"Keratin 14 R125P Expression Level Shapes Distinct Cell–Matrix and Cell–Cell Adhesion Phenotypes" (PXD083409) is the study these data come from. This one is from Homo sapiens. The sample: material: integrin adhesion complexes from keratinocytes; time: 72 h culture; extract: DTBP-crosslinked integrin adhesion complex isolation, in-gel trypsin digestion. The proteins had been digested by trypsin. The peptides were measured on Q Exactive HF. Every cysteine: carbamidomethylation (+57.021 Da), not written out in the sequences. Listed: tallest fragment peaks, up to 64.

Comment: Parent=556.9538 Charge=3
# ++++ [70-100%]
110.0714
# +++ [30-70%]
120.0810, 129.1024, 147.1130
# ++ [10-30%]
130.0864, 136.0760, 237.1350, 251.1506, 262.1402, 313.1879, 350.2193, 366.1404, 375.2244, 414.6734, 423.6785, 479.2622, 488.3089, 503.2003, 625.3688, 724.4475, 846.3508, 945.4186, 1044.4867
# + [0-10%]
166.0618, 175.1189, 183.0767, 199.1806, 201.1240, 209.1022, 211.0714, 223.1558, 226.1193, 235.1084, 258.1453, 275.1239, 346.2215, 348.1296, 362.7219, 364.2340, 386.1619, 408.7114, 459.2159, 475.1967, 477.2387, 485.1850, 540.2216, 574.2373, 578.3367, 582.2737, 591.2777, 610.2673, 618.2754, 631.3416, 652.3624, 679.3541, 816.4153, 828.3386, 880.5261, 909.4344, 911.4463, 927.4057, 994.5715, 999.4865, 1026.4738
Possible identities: {"(ac)-ADHHATNGVVHLIDK": "probable"}
Calculated monoisotopic mass: 1667.8380 Da | Error: +1.0 ppm | Bond coverage: 12 of 14 | Source protein: Transforming growth factor-beta-induced protein ig-h3 (TGFBI, Q15582) | Position in protein: 220-234 | Organism: Homo sapiens | Neutral mass: 1667.840 Da
Fragment matches: 110.0714 is imm H, 129.1024 is y(1)-18, 147.1130 is y(1), 130.0864 is y(1)-17, 625.3688 is y(5), 262.1402 is y(2), 846.3508 is b(8), 488.3089 is y(4), 423.6785 is b(8)^2+, 313.1879 is y(5)^2+, 251.1506 is internal HL, 350.2193 is internal VHL, 375.2244 is y(3), 237.1350 is internal VH, 503.2003 is b(4), 366.1404 is b(3), 1044.4867 is b(10), 945.4186 is b(9), 414.6734 is b(8)-18^2+, 479.2622 is internal HLID, 828.3386 is b(8)-18, 348.1296 is b(3)-18, 223.1558 is internal HL-28, 591.2777 is b(11)^2+, 574.2373 is b(5), 209.1022 is internal HA, 485.1850 is b(4)-18, 364.2340 is internal HLI, 275.1239 is internal HH, 362.7219 is y(6)^2+, 927.4057 is b(9)-18, 880.5261 is y(8), 582.2737 is b(11)-18^2+, 1026.4738 is b(10)-18, 211.0714 is b(2)-18, 652.3624 is y(12)^2+, 994.5715 is y(9), 386.1619 is b(7)-18^2+